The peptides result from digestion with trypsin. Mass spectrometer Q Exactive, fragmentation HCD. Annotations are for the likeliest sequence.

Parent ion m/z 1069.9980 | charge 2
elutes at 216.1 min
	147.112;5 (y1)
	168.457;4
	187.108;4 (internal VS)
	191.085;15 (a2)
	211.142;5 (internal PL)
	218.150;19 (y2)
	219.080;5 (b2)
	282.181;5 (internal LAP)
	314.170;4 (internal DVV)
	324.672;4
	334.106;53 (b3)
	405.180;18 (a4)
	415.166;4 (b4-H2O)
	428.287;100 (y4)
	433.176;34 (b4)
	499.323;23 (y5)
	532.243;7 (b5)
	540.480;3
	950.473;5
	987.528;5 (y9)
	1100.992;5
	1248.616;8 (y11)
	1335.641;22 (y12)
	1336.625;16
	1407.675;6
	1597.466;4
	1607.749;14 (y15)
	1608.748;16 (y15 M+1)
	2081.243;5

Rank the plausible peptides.
SMDVVSNASC(cam)TTNC(cam)LAPLAK
Probability correct: 0.99
Runners-up: -

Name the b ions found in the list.
b2, b3, b4 and b5.

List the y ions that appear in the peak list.
y1, y2, y4, y5, y9, y11, y12 and y15.

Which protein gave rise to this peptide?
Glyceraldehyde-3-phosphate dehydrogenase (TRIADDRAFT_64020, B3RZS0, Trichoplax adhaerens), residues 142 to 161.

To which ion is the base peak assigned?
The peak at m/z 428.287 comes from y4, that is, the last 4 residues (PLAK), charge 1+.